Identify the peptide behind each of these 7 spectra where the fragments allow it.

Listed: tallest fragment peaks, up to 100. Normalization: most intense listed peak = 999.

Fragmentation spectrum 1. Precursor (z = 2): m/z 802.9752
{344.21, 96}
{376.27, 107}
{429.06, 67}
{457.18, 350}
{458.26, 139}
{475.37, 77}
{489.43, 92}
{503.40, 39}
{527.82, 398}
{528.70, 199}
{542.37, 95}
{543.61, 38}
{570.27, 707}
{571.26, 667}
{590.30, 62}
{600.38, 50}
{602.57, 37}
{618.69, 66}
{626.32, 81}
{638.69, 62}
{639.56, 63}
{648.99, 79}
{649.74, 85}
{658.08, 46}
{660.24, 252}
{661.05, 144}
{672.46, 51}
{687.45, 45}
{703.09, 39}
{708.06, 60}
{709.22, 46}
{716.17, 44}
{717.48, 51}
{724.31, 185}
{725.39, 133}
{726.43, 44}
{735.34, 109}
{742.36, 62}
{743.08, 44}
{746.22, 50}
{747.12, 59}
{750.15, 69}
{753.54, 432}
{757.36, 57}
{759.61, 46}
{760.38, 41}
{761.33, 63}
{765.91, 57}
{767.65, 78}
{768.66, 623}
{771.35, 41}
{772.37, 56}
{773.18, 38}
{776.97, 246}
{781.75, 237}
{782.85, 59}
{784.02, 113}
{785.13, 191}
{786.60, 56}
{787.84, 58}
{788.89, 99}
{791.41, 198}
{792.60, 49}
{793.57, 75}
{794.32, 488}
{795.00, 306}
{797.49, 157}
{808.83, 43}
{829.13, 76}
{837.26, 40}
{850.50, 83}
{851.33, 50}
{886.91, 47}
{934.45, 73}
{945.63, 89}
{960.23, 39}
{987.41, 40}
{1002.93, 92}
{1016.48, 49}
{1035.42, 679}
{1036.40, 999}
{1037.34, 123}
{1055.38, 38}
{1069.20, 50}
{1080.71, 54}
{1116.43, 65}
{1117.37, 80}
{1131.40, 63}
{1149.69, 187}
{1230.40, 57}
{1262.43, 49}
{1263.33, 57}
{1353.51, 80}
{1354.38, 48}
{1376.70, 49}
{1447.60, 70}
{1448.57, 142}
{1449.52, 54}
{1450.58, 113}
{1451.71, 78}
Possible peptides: {"(+229.16)-NLIPTISTC(+57.02)K(+229.16)": 0.90}
Elemental formula: C65[13C]8H127N15[15N]2O20S | Precursor error: -0.9 ppm | Matched intensity: 22% | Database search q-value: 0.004 | Taxon: Mus musculus | Precursor neutral mass: 1603.936 Da
Peak identities:
344.21 b1
376.27 y1
457.18 b2
458.26 b2 iso1
542.37 a3
570.27 b3
724.31 y4
794.32 precursor-H2O 2+
1035.42 y7

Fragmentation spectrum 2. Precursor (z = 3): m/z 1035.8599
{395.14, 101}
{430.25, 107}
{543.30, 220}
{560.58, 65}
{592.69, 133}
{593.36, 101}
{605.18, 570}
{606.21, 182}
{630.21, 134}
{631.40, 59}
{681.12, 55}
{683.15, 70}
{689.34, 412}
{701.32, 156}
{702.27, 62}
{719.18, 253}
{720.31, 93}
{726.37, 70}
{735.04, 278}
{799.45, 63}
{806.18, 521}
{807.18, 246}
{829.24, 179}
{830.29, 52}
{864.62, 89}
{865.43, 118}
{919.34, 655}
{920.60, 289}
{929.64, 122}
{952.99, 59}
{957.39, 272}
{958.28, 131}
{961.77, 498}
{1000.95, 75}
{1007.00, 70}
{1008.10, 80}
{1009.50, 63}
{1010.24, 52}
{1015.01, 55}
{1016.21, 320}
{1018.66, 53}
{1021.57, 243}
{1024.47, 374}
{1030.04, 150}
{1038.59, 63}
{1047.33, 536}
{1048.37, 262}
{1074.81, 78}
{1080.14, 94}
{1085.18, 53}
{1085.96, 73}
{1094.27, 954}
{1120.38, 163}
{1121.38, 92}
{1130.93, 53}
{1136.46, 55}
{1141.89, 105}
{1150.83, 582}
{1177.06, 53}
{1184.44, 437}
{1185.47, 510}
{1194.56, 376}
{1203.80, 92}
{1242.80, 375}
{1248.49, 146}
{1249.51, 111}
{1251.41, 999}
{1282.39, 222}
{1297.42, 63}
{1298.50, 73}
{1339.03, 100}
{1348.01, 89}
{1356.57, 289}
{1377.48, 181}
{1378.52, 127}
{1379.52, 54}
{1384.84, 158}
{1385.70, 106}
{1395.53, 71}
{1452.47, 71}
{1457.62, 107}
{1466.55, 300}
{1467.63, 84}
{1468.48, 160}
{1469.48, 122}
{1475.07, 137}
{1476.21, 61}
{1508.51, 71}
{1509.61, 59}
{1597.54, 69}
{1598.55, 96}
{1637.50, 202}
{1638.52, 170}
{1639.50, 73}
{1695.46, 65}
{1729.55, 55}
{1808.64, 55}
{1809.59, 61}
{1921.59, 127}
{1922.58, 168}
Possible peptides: {"(+229.16)-SLLSAQQYQEMEGNLHQLSNPLGYR": 0.99}
Elemental formula: C132[13C]4H214N37[15N]O43S | Precursor error: +0.9 ppm | Matched intensity: 70% | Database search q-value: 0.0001 | Taxon: Mus musculus | Precursor neutral mass: 3104.558 Da
Peak identities:
395.14 y3
430.25 b2
543.30 b3
592.69 y10 2+
605.18 y5
606.21 y5 iso1
630.21 b4
631.40 b4 iso1
689.34 b10 2+
701.32 b5
719.18 y6
720.31 y6 iso1
735.04 y13 2+
799.45 y14 2+
806.18 y7
807.18 y7 iso1
829.24 b6
830.29 b6 iso1
864.62 y15 2+
919.34 y8
929.64 y16 2+
957.39 b7
958.28 b7 iso1
961.77 b15 2+
1047.33 y9
1048.37 y9 iso1
1074.81 y18 2+
1094.27 b17 2+
1120.38 b8
1121.38 b8 iso1
1141.89 b18-NH3 2+ or b18-H2O 2+
1150.83 b18 2+
1184.44 y10
1185.47 b19-H2O 2+ or b19-NH3 2+
1248.49 b9
1249.51 b9 iso1
1251.41 b20 2+
1282.39 y22 2+
1297.42 y11
1339.03 y23 2+
1356.57 b22 2+
1377.48 b10
1378.52 b10 iso1
1384.84 b23 2+
1395.53 y24 2+
1457.62 b24-NH3 2+ or b24-H2O 2+
1466.55 b24 2+
1468.48 y13
1469.48 y13 iso1
1508.51 b11
1509.61 b11 iso1
1597.54 y14
1808.64 b14
1809.59 b14 iso1

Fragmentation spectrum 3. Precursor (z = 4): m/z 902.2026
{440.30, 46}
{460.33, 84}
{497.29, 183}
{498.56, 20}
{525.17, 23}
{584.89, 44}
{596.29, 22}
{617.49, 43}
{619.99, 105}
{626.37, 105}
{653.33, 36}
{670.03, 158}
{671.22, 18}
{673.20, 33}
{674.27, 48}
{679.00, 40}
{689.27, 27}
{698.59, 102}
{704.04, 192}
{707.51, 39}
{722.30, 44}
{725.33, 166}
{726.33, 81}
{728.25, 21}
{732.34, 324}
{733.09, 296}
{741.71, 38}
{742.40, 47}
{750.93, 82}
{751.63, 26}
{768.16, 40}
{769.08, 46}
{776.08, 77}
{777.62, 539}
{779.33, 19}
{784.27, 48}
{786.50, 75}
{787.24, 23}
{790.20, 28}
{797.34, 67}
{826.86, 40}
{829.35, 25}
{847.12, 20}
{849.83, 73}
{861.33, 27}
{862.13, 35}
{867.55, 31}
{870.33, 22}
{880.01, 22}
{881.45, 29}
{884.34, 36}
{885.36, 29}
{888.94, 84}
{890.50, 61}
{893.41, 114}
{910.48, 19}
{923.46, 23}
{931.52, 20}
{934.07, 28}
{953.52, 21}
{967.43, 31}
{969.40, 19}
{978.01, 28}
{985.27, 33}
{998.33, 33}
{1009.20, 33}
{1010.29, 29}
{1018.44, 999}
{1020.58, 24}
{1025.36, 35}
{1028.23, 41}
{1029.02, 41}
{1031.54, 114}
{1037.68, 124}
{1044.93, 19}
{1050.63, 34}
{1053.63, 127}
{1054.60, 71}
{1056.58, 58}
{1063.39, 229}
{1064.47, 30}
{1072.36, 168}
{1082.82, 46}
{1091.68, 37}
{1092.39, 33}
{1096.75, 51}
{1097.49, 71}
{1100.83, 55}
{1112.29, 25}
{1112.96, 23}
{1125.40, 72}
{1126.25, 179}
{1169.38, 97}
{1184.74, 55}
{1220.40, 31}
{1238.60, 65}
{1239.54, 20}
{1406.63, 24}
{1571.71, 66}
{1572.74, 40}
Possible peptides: {"(+229.16)-ETPPAPTSGTTSGSAPASGATSGPAPTSGVGSGVGPAPR": 0.99}
Elemental formula: C148[13C]4H246N43[15N]O57 | Precursor error: +0.1 ppm | Matched intensity: 50% | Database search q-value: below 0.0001 | Taxon: Mus musculus | Precursor neutral mass: 3604.781 Da
Peak identities:
440.30 y4
460.33 b2
497.29 y5
596.29 y6
619.99 y14 2+
626.37 a4
653.33 y7
704.04 y16 2+
725.33 b5
726.33 b5 iso1
732.34 y17 2+
750.93 b14 2+
777.62 b15-H2O 2+
797.34 y9
862.13 y20 2+
890.50 y21 2+
923.46 b7
953.52 y11
1018.44 y24 2+
1053.63 y25 2+
1072.36 b22 2+
1169.38 y28 2+
1238.60 y14
1239.54 y14 iso1
1406.63 y16
1571.71 b15
1572.74 b15 iso1

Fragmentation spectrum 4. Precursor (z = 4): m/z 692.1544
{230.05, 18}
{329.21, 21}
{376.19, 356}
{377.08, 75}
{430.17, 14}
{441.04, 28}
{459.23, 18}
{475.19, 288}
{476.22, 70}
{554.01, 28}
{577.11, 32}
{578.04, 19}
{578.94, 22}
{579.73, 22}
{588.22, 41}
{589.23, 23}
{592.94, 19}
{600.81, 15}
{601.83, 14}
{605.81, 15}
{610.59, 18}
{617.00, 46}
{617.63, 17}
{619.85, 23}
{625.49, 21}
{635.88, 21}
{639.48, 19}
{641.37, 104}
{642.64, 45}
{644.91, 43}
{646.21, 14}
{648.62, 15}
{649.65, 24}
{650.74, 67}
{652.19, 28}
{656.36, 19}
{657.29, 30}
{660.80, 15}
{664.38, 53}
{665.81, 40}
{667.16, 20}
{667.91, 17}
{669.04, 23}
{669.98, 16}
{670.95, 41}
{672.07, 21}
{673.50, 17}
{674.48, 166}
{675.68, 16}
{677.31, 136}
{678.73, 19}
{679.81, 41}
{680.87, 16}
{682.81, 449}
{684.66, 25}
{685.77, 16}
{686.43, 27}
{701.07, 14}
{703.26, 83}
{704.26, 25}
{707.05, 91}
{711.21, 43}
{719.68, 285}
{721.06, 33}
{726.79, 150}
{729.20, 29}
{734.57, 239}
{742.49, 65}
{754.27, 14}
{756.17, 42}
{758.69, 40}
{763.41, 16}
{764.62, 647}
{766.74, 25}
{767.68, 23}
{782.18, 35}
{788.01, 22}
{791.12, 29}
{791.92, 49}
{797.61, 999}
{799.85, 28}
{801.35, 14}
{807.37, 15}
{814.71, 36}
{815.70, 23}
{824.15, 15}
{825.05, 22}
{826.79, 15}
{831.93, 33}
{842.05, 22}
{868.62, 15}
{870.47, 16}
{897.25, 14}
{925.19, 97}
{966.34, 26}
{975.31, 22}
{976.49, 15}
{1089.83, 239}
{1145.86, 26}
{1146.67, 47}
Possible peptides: {"(+229.16)-RPLVTEDIQWPNGITLDLVK(+229.16)": 0.99}
Elemental formula: C121[13C]8H211N29[15N]2O35 | Precursor error: -0.3 ppm | Matched intensity: 27% | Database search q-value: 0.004 | Taxon: Mus musculus | Precursor neutral mass: 2764.588 Da
Peak identities:
376.19 y1
377.08 y1 iso1
475.19 y2
476.22 y2 iso1
588.22 y3
641.37 b9 2+ or y10-NH3 2+
677.31 b4-H2O
703.26 y4
704.26 y4 iso1
734.57 b10 2+
925.19 b14 2+ or b6
1089.83 b17 2+

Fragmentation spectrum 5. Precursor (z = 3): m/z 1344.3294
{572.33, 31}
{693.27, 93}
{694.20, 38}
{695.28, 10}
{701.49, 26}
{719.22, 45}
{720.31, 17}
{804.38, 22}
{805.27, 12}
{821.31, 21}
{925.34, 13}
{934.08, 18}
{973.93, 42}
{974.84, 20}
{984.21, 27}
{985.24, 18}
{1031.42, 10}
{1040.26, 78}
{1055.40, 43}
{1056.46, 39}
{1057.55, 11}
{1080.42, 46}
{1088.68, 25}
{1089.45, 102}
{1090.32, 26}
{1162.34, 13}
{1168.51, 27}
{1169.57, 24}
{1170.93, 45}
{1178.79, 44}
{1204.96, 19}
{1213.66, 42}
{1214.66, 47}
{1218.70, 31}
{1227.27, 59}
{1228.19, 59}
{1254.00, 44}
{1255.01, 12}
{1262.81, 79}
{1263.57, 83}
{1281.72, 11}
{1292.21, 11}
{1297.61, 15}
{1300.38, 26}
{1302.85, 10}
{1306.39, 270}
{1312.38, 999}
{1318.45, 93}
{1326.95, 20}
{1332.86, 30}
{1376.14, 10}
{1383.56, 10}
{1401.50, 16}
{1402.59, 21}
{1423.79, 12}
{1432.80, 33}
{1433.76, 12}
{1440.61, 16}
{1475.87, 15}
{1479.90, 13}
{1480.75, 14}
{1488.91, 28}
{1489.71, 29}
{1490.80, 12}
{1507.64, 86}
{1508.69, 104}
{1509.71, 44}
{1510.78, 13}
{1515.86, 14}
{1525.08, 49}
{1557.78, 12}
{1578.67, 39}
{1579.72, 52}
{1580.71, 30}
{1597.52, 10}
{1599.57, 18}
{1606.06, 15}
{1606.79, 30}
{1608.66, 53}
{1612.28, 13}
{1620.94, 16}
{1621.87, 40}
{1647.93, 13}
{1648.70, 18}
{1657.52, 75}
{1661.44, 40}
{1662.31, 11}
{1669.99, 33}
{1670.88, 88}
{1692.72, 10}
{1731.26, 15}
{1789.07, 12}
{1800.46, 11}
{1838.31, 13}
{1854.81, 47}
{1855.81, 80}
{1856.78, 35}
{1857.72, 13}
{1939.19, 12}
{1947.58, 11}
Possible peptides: {"(+229.16)-ENVFPGSTTRTFC(+57.02)GT(+79.97)PDYIAPEIIAYQPYGK(+229.16)": 0.60, "(+229.16)-ENVFPGSTTRT(+79.97)FC(+57.02)GTPDYIAPEIIAYQPYGK(+229.16)": 0.15, "(+229.16)-ENVFPGS(+79.97)TTRTFC(+57.02)GTPDYIAPEIIAYQPYGK(+229.16)": 0.05, "(+229.16)-ENVFPGST(+79.97)TRTFC(+57.02)GTPDYIAPEIIAYQPYGK(+229.16)": 0.05}
Taxon: Mus musculus | Precursor neutral mass: 4029.966 Da
Peak identities, taking the likeliest candidate:
693.27 y4
694.20 y4 iso1
719.22 b4
720.31 b4 iso1
804.38 y5-NH3
805.27 y5-NH3 iso1
821.31 y5
1055.40 y7
1089.45 b17 2+
1168.51 y8
1169.57 y8 iso1
1213.66 b20-H3PO4 2+
1263.57 y9-H2O
1306.39 y20 2+
1318.45 b10
1326.95 b22-H3PO4 2+
1402.59 b11-NH3
1489.71 y11-H2O
1490.80 y11-H2O iso1
1507.64 y11
1578.67 y12
1579.72 y25 2+
1854.81 y14

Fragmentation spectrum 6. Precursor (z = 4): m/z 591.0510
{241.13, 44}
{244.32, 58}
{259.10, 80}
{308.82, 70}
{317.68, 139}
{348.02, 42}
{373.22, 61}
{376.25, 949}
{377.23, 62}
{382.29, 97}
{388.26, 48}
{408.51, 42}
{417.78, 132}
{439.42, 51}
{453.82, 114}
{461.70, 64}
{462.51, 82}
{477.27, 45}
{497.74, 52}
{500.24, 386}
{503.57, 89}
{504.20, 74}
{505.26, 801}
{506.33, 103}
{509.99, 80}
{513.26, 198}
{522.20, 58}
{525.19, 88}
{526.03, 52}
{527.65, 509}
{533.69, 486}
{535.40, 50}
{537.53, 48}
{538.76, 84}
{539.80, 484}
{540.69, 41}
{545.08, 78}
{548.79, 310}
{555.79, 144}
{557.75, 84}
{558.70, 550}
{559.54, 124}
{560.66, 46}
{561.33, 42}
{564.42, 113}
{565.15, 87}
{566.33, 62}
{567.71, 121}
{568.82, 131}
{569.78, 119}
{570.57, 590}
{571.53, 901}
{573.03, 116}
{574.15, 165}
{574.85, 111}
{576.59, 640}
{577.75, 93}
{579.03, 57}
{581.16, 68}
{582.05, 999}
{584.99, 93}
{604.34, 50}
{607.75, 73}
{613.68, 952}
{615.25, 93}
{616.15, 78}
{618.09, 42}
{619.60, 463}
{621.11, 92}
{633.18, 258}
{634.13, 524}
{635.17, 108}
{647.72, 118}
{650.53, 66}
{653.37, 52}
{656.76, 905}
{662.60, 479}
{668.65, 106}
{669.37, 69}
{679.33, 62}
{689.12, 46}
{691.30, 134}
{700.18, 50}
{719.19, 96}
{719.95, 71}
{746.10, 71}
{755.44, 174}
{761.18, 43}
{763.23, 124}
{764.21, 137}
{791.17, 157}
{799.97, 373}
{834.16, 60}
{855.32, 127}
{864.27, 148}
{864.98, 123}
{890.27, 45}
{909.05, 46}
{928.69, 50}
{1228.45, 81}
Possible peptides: {"(+229.16)-AAQPPTETAESSQAEEEK(+229.16)": 0.99}
Elemental formula: C93[13C]8H163N23[15N]2O39 | Precursor error: -0.0 ppm | Matched intensity: 43% | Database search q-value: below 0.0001 | Taxon: Mus musculus | Precursor neutral mass: 2360.175 Da
Peak identities:
317.68 y3 2+
376.25 y1
377.23 y1 iso1
382.29 y4 2+
417.78 y5 2+
500.24 b3
505.26 y2
506.33 y2 iso1
525.19 y7 2+
539.80 b9-H2O 2+
548.79 b9 2+
568.82 y8 2+
613.68 b10 2+
633.18 y9 2+
634.13 y3
635.17 y3 iso1
656.76 b11 2+
668.65 y10 2+
691.30 b12-H2O 2+
719.19 y11 2+
755.44 b13-H2O 2+
763.23 y4
764.21 b13 2+
799.97 b14 2+
855.32 b15-H2O 2+
864.27 b15 2+

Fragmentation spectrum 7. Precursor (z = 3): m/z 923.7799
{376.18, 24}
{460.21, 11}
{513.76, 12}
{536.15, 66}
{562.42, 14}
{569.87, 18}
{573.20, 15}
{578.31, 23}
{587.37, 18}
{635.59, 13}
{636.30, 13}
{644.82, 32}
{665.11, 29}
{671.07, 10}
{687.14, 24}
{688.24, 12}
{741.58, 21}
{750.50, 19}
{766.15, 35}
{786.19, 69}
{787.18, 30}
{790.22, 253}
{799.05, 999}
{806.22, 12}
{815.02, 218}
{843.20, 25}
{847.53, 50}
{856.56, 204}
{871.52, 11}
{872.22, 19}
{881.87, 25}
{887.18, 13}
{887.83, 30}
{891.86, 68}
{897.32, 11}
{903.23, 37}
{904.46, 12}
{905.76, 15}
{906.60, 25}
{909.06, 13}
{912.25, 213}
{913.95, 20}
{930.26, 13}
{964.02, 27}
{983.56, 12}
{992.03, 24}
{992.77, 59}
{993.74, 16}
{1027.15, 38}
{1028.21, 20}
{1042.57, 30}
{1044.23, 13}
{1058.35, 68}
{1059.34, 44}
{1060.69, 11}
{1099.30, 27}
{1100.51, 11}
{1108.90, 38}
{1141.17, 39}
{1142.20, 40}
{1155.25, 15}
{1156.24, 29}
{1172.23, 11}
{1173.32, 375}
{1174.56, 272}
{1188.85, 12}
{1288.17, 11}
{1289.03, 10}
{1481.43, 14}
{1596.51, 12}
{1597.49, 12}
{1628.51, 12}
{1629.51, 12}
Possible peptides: {"(+229.16)-TELNVGSQDPPNFNTC(+57.02)TEC(+57.02)K(+229.16)": 0.99}
Elemental formula: C110[13C]8H187N29[15N]2O41S2 | Precursor error: +1.0 ppm | Matched intensity: 69% | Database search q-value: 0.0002 | Taxon: Mus musculus | Precursor neutral mass: 2768.318 Da
Peak identities:
376.18 y1
536.15 y2
665.11 y3
687.14 b4
688.24 b4 iso1
766.15 y4
786.19 b5
787.18 b5 iso1
790.22 y11-NH3 2+ or y11-H2O 2+
799.05 y11 2+
815.02 b13 2+
843.20 b6
856.56 y12 2+
912.25 b7-H2O
1027.15 y6
1028.21 y6 iso1
1058.35 b8
1059.34 b8 iso1
1099.30 y17 2+
1141.17 y7
1173.32 b9
1596.51 y11
1597.49 y11 iso1

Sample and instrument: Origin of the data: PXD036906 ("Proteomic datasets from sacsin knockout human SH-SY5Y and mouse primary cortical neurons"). The analysed material came from Mus musculus. Protease for the digest: trypsin. Fragmentation | CID. Expect fragment mass errors of up to 0.5 m/z.